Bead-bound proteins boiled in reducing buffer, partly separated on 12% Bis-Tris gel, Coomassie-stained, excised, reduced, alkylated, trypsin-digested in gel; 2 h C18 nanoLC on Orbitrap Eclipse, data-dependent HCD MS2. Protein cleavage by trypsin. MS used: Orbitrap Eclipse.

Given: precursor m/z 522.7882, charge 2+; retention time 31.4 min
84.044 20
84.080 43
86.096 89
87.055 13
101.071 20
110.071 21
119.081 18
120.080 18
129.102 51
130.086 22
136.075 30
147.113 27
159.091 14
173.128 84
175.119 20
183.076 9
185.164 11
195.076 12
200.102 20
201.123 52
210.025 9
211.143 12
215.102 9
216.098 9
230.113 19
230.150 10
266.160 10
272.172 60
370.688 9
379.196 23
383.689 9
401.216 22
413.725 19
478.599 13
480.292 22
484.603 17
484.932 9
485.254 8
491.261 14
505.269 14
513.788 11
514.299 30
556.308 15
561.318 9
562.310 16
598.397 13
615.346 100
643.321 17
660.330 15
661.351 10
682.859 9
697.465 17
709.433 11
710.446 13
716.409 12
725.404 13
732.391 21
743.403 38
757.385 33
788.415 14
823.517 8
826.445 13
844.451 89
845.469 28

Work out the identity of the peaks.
[(615.346, "y5"), (844.451, "y7"), (86.096, "L/I immonium"), (173.128, "a2"), (272.172, "y2"), (201.123, "b2"), (743.403, "y6"), (514.299, "y4"), (401.216, "y3"), (101.071, "Q immonium"), (175.119, "y1"), (84.044, "E-H2O immonium"), (413.725, "y7-H2O++"), (230.113, "int(TQ)"), (826.445, "y7-H2O")]

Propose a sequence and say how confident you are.
SLTQTIEPR, probability 0.99

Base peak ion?
Peak at m/z 615.346, assigned y5: the last 5 residues (TIEPR), charge 1+.